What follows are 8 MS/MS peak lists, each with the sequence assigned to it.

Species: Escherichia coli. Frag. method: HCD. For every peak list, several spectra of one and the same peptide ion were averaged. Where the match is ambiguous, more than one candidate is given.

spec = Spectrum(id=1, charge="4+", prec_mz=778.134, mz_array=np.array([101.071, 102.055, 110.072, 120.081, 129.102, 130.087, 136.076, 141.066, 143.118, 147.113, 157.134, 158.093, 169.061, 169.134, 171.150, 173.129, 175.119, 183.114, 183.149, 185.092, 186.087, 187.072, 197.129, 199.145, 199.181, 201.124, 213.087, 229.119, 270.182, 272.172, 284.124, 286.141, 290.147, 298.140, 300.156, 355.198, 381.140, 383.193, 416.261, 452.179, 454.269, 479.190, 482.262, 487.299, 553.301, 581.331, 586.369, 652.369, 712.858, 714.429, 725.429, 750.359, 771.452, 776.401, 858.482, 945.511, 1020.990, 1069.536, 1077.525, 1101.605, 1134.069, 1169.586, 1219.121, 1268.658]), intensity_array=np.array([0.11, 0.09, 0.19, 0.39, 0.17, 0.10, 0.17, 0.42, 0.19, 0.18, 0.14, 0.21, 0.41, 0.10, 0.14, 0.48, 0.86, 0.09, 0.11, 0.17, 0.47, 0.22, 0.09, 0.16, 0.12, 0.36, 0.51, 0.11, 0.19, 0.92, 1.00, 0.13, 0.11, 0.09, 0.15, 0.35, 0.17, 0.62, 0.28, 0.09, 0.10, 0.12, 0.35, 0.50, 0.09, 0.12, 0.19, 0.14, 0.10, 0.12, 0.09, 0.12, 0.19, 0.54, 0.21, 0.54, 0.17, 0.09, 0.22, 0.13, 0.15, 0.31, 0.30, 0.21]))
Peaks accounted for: 102.06 E immonium | 120.08 F immonium | 158.09 y1-NH3+ | 169.06 b2-H2O+ | 175.12 y1+ | 186.09 internal-GGA | 187.07 b2+ | 300.16 internal-EGI | 416.26 y4+ | 487.30 y5+ | 586.37 y6+ | 714.43 y8+ | 771.45 y9+ | 858.48 y10+ | 945.51 y11+ | 1101.61 y13+
Peptide matches:
  DAENTM(ox)RELAVREGIFC(cam)GVSSGGAVAGALR [probable]
PTMs: oxidation on M6 and carbamidomethylation on C17
Protein's organism: Escherichia coli

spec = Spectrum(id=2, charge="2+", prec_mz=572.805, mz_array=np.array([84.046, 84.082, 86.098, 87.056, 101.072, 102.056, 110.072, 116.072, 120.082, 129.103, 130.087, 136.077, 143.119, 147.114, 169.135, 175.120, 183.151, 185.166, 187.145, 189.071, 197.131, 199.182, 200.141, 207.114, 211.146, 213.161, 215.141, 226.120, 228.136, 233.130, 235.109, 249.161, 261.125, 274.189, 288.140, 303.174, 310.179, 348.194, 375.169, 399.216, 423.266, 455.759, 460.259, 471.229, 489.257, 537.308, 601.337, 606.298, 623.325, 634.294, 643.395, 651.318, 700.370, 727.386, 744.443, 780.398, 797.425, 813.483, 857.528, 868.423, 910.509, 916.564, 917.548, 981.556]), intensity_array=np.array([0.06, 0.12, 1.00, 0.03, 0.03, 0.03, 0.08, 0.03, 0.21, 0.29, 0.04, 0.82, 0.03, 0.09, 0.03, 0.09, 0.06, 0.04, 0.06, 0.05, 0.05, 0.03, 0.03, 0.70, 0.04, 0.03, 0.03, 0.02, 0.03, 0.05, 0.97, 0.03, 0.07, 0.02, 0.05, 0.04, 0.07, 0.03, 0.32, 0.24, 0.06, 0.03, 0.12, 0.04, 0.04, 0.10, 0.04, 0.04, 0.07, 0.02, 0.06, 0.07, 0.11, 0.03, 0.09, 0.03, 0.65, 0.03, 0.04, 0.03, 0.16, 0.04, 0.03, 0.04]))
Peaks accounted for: 84.08 K-NH3 immonium | 86.10 L/I immonium | 87.06 N immonium | 129.10 y1-H2O+ | 130.09 y1-NH3+ | 136.08 Y immonium | 147.11 y1+ | 183.15 internal-LP-CO | 200.14 internal-NL-CO | 207.11 a2+ | 211.15 internal-LP | 228.14 internal-NL | 233.13 internal-PY-CO | 235.11 b2+ | 261.13 internal-PY | 310.18 y2+ | 348.19 b3+ | 375.17 internal-PYN | 399.22 y6++ | 423.27 y3+ | 455.76 y7++ | 537.31 y4+ | 651.32 internal-PYNLY | 700.37 y5+ | 780.40 y6-NH3+ | 797.43 y6+ | 910.51 y7+ | 981.56 y8+
Peptide matches:
  YALPYNLYK [secure]
PTMs: none
Protein's organism: Escherichia coli

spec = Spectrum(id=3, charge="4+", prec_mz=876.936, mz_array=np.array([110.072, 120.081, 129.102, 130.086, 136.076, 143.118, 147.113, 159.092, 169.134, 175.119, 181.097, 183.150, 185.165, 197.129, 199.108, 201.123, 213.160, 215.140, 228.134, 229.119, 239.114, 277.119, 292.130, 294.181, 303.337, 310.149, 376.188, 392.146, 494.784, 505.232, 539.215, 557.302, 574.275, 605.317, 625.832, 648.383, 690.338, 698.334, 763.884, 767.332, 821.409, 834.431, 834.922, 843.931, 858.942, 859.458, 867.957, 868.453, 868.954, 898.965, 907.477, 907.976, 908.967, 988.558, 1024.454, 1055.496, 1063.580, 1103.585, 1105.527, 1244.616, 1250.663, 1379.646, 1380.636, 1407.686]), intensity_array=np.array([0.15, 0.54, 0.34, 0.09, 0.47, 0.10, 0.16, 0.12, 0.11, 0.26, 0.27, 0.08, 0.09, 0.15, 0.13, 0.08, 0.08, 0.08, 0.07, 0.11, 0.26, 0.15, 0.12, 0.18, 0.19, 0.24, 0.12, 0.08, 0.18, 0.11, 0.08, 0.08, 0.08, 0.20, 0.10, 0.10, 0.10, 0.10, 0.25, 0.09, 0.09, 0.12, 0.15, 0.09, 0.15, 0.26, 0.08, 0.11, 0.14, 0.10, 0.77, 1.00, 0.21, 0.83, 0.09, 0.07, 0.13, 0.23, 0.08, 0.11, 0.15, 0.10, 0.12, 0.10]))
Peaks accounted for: 110.07 H immonium | 120.08 F immonium | 129.10 y1-H2O+ | 130.09 y1-NH3+ | 136.08 Y immonium | 147.11 y1+ | 159.09 W immonium | 239.11 y4++ | 292.13 b2+ | 294.18 internal-PPV | 376.19 internal-DFL | 574.28 y5+ | 605.32 y16+++ | 858.94 y15++ | 859.46 y15++ iso1 | 898.97 y16-NH3++ | 907.48 y16++ | 907.98 y16++ iso1 | 1024.45 b7+ | 1244.62 y11+ | 1379.65 b24-NH3++ | 1380.64 b11+ | 1407.69 y12+
Peptide matches:
  YQFWHDFLGN(deam)APTIPPVLYGLNETRPSQDK [probable]
PTMs: deamidation on N10
Protein's organism: Escherichia coli

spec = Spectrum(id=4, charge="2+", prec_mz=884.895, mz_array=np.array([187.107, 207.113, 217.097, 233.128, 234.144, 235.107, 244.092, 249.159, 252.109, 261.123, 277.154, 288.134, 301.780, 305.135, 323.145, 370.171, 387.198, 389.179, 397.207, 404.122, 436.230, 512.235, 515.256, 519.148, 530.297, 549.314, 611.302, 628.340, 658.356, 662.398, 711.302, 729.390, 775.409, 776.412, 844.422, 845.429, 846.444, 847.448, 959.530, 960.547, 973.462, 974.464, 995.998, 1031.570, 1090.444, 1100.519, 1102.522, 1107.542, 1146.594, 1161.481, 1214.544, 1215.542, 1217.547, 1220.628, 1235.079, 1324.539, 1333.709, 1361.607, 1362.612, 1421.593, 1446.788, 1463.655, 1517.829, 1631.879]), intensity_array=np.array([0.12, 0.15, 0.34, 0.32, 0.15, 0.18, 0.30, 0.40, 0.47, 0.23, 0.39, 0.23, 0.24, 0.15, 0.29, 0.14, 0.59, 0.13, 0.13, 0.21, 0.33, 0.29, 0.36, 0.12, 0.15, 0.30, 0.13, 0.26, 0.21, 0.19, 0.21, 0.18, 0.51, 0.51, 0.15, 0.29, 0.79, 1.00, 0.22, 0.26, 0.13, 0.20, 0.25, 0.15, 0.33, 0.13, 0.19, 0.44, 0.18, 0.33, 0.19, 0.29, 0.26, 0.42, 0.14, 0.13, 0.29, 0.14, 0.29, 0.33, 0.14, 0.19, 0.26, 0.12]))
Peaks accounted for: 249.16 a2+ | 277.15 b2+ | 711.30 y12++ | 1090.44 y9+ | 1161.48 y10+ | 1324.54 y11+ | 1421.59 y12+
Peptide matches:
  YLAPYAGC(cam)AMGEYFR [probable]
PTMs: carbamidomethylation on C8
Protein's organism: Escherichia coli

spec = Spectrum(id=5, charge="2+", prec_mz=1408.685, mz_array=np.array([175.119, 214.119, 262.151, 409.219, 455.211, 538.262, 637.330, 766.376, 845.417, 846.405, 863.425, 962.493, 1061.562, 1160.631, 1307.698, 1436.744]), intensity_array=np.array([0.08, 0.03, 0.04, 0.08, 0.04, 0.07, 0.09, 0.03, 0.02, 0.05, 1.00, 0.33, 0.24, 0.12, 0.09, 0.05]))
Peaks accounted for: 175.12 y1+ | 214.12 internal-AAA | 262.15 y2+ | 409.22 y3+ | 455.21 internal-PEVE | 538.26 y4+ | 637.33 y5+ | 766.38 y6+ | 845.42 y7-H2O+ | 846.41 y7-NH3+ | 863.43 y7+ | 962.49 y8+ | 1061.56 y9+ | 1160.63 y10+ | 1307.70 y11+ | 1436.74 y12+
Peptide matches:
  YCGDLTLAAAIAGGCEFVVVPEVEFSR [probable]
PTMs: none
Protein's organism: Escherichia coli

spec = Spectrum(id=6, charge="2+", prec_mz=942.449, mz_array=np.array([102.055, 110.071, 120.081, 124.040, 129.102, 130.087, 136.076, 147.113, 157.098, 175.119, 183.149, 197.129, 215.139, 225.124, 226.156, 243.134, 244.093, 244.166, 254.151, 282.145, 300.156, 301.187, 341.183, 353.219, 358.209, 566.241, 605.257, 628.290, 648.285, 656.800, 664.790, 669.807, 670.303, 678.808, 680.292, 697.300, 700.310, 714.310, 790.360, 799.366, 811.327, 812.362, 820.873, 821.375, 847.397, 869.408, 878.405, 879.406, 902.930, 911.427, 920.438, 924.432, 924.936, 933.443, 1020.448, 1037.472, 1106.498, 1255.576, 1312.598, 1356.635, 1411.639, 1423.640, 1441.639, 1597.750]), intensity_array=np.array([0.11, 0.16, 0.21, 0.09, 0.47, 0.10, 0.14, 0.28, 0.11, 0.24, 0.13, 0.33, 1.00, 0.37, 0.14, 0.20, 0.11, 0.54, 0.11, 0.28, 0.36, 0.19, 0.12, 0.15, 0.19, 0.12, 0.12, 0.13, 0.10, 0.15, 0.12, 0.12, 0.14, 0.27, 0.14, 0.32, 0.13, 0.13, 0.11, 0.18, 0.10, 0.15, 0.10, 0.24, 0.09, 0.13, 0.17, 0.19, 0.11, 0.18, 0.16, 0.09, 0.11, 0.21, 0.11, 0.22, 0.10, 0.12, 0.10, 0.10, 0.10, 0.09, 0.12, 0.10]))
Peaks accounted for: 102.06 a1+ | 120.08 F immonium | 129.10 y1-H2O+ | 130.09 y1-NH3+ | 147.11 y1+ | 157.10 internal-GV | 215.14 a2+ | 225.12 b2-H2O+ | 226.16 y2-H2O+ | 243.13 b2+ | 244.17 y2+ | 282.15 b3-H2O+ | 300.16 b3+ | 341.18 y3-NH3+ | 358.21 y3+ | 869.41 y17-NH3++ | 933.44 precursor-H2O++
Peptide matches:
  EIGVETGGSNVQFAVNPK with a potassium ion in place of a proton (+37.956 Da); the site is not settled [probable]
Protein's organism: Escherichia coli

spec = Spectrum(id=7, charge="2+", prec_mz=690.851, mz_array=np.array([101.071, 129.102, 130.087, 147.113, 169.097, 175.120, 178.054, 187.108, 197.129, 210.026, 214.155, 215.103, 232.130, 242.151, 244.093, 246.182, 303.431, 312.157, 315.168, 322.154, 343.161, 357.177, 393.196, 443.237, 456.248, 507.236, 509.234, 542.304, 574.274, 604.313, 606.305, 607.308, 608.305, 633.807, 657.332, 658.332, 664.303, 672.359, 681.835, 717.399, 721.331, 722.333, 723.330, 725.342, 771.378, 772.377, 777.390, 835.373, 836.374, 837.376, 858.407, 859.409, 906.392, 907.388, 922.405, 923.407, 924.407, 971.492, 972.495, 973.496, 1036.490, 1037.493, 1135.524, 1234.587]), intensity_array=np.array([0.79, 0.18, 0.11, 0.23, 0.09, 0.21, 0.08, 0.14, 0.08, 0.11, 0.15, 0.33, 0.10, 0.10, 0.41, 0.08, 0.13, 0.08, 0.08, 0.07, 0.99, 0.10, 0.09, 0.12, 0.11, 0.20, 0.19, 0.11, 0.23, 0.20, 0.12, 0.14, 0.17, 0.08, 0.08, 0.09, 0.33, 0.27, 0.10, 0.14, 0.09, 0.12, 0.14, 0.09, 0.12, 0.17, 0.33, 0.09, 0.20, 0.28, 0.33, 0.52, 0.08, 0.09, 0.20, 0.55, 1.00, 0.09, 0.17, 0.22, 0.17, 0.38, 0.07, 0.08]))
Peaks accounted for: 101.07 Q immonium | 129.10 y1-H2O+ | 130.09 y1-NH3+ | 147.11 y1+ | 246.18 y2+ | 509.23 b8-NH3++ | 604.31 y5+ | 664.30 b5+ | 717.40 y6+ | 777.39 b6+ | 1135.52 b9+ | 1234.59 b10+
Peptide matches:
  YRQTDIPC(cam)TVK [probable]
PTMs: carbamidomethylation on C8
Protein's organism: Escherichia coli

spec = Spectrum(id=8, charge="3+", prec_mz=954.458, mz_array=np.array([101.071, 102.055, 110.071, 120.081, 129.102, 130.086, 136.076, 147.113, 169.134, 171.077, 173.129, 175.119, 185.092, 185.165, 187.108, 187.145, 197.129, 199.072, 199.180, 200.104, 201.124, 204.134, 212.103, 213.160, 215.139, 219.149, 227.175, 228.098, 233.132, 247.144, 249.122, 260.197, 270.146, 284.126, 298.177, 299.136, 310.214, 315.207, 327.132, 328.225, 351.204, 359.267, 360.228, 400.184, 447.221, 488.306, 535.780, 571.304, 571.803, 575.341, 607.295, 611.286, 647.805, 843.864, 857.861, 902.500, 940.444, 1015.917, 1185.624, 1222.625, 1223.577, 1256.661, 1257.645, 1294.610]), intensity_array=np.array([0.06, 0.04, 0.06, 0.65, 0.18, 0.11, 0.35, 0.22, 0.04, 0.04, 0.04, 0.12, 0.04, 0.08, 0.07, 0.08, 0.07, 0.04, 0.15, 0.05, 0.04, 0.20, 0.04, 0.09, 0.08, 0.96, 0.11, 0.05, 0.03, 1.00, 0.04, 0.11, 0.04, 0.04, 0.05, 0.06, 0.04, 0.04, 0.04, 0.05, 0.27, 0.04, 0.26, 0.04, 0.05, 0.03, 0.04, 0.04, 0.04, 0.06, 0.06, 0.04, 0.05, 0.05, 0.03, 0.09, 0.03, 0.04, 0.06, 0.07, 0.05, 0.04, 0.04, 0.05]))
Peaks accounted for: 101.07 Q immonium | 102.06 E immonium | 120.08 F immonium | 129.10 y1-H2O+ | 130.09 y1-NH3+ | 136.08 Y immonium | 147.11 y1+ | 173.13 internal-TV-CO | 185.17 internal-VL-CO | 187.15 internal-LT-CO | 197.13 internal-LT-H2O | 199.18 internal-LL-CO | 200.10 internal-AQ | 201.12 internal-TV | 213.16 internal-VL | 215.14 internal-LT | 219.15 a2+ | 227.18 internal-LL | 247.14 b2+ | 260.20 y2+ | 284.13 internal-DAP | 310.21 internal-LLT-H2O | 328.23 internal-LLT | 359.27 y3+ | 360.23 b3+ | 488.31 y4+ | 575.34 y5+ | 647.81 y12++ | 843.86 y15++ | 902.50 y8+ | 1223.58 y11+ | 1294.61 y12+
Peptide matches:
  FVLLTSGATVADYNDAPADAQQSEVLK and a potassium ion in place of a proton (+37.956 Da), position not fixed by the fragments [probable]
Protein's organism: Escherichia coli